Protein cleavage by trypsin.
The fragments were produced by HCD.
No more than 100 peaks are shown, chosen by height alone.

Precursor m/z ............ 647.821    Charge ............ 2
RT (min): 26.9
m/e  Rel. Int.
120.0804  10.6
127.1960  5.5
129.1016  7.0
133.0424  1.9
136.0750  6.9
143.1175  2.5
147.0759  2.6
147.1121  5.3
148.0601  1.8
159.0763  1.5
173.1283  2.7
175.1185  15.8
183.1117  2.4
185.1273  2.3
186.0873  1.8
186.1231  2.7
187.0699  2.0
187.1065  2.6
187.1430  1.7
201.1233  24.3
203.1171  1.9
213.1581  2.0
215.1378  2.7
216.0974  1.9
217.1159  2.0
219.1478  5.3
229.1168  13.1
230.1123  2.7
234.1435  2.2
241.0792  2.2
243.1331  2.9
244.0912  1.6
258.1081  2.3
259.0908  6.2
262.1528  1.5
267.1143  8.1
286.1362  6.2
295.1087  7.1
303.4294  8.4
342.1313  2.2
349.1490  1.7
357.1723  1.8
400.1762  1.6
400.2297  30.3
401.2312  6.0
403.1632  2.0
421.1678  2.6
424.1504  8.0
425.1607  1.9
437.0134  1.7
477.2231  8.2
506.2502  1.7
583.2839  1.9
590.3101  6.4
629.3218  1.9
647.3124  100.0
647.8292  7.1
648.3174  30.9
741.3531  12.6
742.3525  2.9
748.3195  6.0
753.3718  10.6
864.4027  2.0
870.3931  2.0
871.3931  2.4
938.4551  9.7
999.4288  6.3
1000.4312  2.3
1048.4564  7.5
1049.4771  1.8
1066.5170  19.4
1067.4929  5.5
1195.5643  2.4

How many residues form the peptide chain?
Residues: 12.

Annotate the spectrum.
129.1016 y1-H2O, 136.0750 Y immonium, 147.1121 y1, 186.0873 internal GAG, 201.1233 a2, 217.1159 y2-NH3, 229.1168 b2, 234.1435 y2, 258.1081 internal EGA, 286.1362 b3, 349.1490 internal GQY, 357.1723 b4, 477.2231 y4, 590.3101 y5, 753.3718 y6, 864.4027 y7-NH3, 938.4551 y8, 1049.4771 y10-NH3, 1066.5170 y10, 1195.5643 y11

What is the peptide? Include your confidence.
1. VEGAGQYINESK, probability 0.99

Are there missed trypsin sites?
No missed cleavages.

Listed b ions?
b2, b3 and b4.